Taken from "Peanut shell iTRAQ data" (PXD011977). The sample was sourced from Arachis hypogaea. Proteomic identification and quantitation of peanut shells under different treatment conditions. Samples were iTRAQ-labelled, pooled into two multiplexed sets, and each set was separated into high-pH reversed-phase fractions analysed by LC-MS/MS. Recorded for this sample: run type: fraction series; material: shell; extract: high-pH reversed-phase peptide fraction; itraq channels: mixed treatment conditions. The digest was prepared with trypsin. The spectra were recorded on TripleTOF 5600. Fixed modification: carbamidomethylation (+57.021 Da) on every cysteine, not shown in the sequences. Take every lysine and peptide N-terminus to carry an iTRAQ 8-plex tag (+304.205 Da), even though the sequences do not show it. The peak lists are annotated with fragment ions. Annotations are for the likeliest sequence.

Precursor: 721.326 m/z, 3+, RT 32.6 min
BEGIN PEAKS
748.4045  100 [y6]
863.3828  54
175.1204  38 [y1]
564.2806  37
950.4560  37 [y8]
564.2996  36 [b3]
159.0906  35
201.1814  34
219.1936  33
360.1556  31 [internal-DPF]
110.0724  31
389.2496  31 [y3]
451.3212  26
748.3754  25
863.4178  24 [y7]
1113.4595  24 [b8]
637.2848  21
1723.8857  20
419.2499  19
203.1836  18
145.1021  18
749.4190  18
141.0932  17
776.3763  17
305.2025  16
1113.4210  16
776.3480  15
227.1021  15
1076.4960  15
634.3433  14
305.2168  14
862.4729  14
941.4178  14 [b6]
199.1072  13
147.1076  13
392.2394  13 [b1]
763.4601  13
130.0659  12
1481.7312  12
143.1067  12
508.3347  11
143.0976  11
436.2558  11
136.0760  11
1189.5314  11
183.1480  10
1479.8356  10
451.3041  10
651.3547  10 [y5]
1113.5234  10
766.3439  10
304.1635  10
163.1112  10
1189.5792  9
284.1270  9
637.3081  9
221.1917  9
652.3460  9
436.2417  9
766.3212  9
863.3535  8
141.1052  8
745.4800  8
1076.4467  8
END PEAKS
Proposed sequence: SGDFDDGDVSDPFDITR
Match probability: 0.99
Runners-up: none found
Modified residues: only the fixed ones | Chemical formula: C85[13C]7H136N23[15N]O36 | Theoretical neutral mass: 2160.9754 Da | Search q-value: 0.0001 | Source protein: Calcium-transporting ATPase (Ahy_B03g065774, A0A445A2B3) | Location: 87-103 | Taxon: Arachis hypogaea | Precursor neutral mass: 2160.956 Da | Order not shown by the fragments: G2-D3, F4-D6, G7-D8, F13-D14, I15-T16